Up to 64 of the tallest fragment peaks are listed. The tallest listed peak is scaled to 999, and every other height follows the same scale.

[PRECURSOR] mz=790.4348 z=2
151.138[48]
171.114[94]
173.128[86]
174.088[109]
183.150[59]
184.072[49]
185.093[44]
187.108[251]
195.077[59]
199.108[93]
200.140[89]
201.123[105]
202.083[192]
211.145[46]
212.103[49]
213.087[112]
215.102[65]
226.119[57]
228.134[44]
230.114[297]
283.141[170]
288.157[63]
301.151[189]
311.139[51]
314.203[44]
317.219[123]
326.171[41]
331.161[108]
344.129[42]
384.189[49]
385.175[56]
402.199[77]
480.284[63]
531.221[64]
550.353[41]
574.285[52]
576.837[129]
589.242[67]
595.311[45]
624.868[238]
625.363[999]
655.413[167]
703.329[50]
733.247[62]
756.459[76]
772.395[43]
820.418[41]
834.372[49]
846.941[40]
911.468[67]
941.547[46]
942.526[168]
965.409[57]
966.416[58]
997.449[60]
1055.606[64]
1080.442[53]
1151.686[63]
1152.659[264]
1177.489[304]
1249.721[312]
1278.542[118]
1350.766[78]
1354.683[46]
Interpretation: TQTPPLGQ(+0.98)TPQLGLK
How sure: 95%
Theoretical neutral mass: 1578.8617 Da; Precursor error: -4.2 ppm; Bond coverage: 8 of 14; Source protein: Eukaryotic translation initiation factor 4 gamma 2 (EIF4G2, P78344); Precursor neutral mass: 1578.855 Da
Explained peaks: 625.363 (y12^2), 1249.721 (y12), 230.114 (b2), 1152.659 (y11), 942.526 (y9), 655.413 (y6), 576.837 (y11^2), 317.219 (y3), 213.087 (b2-NH3), 331.161 (b3), 171.114 (int(LG)), 199.108 (int(TP)), 1350.766 (y13), 756.459 (y7), 1055.606 (y10), 183.150 (int(PL-CO)), 226.119 (int(PQ)), 385.175 (int(GQ(+0.98)TP)), 212.103 (b2-H2O), 211.145 (int(PL)), 595.311 (int(PPLGQ(+0.98)T))

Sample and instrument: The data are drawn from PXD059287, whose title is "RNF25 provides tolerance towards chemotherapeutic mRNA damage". The origin of the sample is Homo sapiens. The sample: strain: HAP1; material: cells; dose: 5 µM; time: 4 hours; extract: diGly (ubiquitin remnant) peptide enrichment. Cleavage enzyme: trypsin. Precursors were fragmented using HCD; instrument: Q Exactive Plus.